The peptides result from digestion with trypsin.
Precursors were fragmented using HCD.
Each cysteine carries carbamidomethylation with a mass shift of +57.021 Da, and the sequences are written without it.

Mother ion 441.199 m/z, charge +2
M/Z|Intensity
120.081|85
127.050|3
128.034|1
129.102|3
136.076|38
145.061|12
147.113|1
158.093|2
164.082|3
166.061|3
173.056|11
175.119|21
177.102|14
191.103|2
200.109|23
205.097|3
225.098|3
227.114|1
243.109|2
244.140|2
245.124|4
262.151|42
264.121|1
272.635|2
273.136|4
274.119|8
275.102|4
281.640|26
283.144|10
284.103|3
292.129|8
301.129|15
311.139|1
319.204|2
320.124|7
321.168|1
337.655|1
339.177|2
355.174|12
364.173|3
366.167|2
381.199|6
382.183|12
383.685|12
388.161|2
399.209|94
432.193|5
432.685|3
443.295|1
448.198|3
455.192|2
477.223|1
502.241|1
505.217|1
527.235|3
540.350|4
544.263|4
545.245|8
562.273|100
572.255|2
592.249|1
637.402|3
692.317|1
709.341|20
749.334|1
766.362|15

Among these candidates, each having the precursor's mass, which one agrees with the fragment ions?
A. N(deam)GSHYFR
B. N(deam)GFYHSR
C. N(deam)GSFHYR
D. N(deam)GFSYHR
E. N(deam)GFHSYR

B, i.e. N(deam)GFYHSR.

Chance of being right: 99%
Fragment ions:
175.12,y(1)+
262.15,y(2)+
399.21,y(3)+
562.27,y(4)+
281.64,y(4)++
709.34,y(5)+
355.17,y(5)++
766.36,y(6)+
383.69,y(6)++
173.06,b(2)+
320.12,b(3)+
158.09,y(1)-NH3+
244.14,y(2)-H2O+
245.12,y(2)-NH3+
381.20,y(3)-H2O+
382.18,y(3)-NH3+
544.26,y(4)-H2O+
545.25,y(4)-NH3+
272.64,y(4)-H2O++
692.32,y(5)-NH3+
749.33,y(6)-NH3+
145.06,a(2)+
292.13,a(3)+
432.19,p-H2O++
432.69,p-NH3++
177.10,int(GF-CO)
205.10,int(GF)
225.10,int(HS)
273.14,int(YH-CO)
283.14,int(FY-CO)
301.13,int(YH)
311.14,int(FY)
388.16,int(YHS)
448.20,int(FYH)
505.22,int(GFYH)
120.08,imm. F
136.08,imm. Y